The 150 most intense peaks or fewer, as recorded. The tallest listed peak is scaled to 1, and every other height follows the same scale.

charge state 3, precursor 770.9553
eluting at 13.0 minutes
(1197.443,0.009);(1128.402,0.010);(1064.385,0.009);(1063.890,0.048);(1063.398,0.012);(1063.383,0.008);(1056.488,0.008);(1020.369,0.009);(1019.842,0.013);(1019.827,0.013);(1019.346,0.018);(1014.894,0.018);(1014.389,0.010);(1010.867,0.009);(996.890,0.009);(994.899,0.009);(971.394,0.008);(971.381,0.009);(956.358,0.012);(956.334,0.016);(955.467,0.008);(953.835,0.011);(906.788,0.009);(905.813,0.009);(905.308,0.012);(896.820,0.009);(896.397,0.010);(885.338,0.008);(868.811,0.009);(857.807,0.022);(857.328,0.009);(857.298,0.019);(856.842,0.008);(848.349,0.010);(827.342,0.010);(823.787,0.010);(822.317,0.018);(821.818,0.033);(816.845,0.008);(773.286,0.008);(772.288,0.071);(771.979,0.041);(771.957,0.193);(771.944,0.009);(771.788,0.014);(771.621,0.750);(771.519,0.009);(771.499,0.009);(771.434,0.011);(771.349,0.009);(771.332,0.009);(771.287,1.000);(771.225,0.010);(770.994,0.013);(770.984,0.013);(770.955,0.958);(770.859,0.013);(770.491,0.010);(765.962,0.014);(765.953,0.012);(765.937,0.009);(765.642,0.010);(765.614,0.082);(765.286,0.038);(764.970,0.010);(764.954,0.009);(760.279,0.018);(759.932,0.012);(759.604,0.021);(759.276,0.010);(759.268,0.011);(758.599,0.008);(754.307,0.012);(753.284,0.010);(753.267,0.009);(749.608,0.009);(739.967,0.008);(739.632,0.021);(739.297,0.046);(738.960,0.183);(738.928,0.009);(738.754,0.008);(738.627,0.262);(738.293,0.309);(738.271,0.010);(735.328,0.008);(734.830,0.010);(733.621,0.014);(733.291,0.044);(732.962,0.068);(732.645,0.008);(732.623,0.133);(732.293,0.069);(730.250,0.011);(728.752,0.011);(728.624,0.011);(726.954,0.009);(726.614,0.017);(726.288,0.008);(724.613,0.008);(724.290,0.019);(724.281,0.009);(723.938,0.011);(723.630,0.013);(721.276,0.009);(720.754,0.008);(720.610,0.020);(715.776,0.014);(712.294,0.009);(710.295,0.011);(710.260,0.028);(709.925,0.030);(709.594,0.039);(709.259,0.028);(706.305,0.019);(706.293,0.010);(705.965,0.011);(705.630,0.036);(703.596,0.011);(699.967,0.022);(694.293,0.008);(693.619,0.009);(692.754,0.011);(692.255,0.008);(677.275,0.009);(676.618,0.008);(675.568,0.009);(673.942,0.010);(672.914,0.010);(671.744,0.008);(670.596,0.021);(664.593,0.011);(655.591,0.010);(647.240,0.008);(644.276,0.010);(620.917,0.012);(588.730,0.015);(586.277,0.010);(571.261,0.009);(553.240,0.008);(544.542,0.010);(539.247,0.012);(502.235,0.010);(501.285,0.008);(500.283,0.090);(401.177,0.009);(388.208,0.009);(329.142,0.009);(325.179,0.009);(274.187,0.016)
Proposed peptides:
1. GQSQTS(+79.97)PDHRS(+79.97)DTSS(+79.97)PEVR - 65%
2. GQSQTS(+79.97)PDHRSDT(+79.97)SS(+79.97)PEVR - 10%
3. GQSQTS(+79.97)PDHRS(+79.97)DTS(+79.97)SPEVR - 10%
4. GQSQTS(+79.97)PDHRSDTS(+79.97)S(+79.97)PEVR - 5%
The doubt is over which residue is modified.
Protein: Serine/arginine repetitive matrix protein 2 (SRRM2, Q9UQ35); Location: 1059-1077
What each peak is under the best match: y2 = 274.187 | y4 = 500.283 | y6 = 754.307 | y10++ = 647.240 | y11++ = 715.776 | y13++ = 821.818 | y14++ = 905.308 | y17++ = 1063.383 | y17+++ = 709.259 | b4 = 401.177 | b5 = 502.235 | b12++ = 728.752 | b17++ = 1019.346 | y12-H3PO4++ = 724.290 | y14-NH3++ = 896.820 | y16-H2O++ = 1010.867 | y17-H3PO4++ = 1014.389 | b15-H3PO4++ = 857.298 | p-H3PO4+++ = 738.293 | p-H2O+++ = 764.954 | p-NH3+++ = 765.286 | p+++ = 770.955 | y4 isotope = 501.285 | y17+++ isotope = 709.594 | y17+++ 2nd isotope = 709.925 | y17+++ 3rd isotope = 710.260 | p-H3PO4+++ isotope = 738.627 | p-H3PO4+++ 2nd isotope = 738.960 | p-H3PO4+++ 3rd isotope = 739.297 | p-NH3+++ isotope = 765.614 | p-NH3+++ 2nd isotope = 765.953 | y13++ isotope = 822.317 | b15-H3PO4++ isotope = 857.807 | y14++ isotope = 905.813 | y17-H3PO4++ isotope = 1014.894 | b17++ isotope = 1019.842

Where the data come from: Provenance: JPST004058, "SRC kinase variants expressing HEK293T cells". Biological source: Homo sapiens. Sample details: strain: HEK293T; material: cell lysate; extract: TiO2 phosphopeptide enrichment. The digesting enzyme was trypsin.